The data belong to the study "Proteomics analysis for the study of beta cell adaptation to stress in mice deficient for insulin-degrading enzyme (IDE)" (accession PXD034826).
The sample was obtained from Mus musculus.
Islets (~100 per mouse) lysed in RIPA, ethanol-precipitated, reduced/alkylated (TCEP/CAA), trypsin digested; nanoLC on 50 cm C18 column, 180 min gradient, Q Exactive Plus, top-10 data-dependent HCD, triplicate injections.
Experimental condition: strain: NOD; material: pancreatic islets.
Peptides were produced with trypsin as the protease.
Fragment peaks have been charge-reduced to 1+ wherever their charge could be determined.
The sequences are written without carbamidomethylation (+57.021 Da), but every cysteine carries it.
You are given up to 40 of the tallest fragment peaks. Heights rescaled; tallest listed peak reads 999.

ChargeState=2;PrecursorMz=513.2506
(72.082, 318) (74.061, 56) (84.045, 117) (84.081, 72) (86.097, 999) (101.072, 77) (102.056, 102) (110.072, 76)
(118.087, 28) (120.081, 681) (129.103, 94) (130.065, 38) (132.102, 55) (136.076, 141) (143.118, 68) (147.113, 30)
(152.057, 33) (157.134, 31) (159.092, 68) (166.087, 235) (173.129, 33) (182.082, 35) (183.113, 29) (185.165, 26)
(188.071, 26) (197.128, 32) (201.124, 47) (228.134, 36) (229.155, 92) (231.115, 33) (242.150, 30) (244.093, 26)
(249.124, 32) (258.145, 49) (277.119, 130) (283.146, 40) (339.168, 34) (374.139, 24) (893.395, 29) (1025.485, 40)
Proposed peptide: not identified
Measured neutral mass: 1024.487 Da